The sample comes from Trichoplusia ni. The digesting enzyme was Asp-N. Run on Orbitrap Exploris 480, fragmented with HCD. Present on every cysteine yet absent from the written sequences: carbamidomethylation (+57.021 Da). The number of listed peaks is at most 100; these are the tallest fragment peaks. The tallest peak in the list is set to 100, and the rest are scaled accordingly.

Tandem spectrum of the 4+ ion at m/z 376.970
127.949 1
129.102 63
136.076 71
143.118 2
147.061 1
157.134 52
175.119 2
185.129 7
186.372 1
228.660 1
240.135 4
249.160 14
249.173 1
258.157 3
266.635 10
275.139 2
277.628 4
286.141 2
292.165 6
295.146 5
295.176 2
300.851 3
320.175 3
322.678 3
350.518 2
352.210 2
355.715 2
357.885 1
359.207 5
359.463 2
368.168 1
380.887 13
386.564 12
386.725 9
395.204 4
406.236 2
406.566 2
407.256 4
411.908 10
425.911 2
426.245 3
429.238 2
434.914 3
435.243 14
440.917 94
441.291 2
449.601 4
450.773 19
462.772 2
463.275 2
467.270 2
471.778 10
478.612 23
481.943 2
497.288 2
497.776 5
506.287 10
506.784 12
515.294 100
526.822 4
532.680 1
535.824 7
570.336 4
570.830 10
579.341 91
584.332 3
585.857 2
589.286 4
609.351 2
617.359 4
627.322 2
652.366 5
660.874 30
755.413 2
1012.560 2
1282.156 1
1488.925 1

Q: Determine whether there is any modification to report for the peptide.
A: No reportable modification.

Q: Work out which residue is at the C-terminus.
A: Serine (S)

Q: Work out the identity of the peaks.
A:
- y3, 359.21
- y4^2+, 258.16
- y5^2+, 322.68
- y6^2+, 386.73
- y7^2+, 450.77
- y7^3+, 300.85
- y8^2+, 515.29
- y9^2+, 579.34
- y9^3+, 386.56
- y10^2+, 660.87
- y10^3+, 440.92
- y11^3+, 478.61
- b2, 185.13
- y5-NH3, 627.32
- y6-NH3, 755.41
- y8-NH3, 1012.56
- y8-H2O^2+, 506.29
- y8-NH3^2+, 506.78
- y9-H2O^2+, 570.34
- y9-NH3^2+, 570.83
- y10-NH3^2+, 652.37
- a2, 157.13
- int YK, 292.17
- imm Y, 136.08

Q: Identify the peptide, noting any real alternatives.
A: ALYKEKKERPRS
Assignment confidence: 0.99

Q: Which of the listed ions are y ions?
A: y3, y4, y5, y6, y7, y8, y9, y10 and y11.

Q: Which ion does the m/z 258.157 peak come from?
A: The peak at m/z 258.157 belongs to y4^2+, i.e. the last 4 residues (RPRS), charge 2+.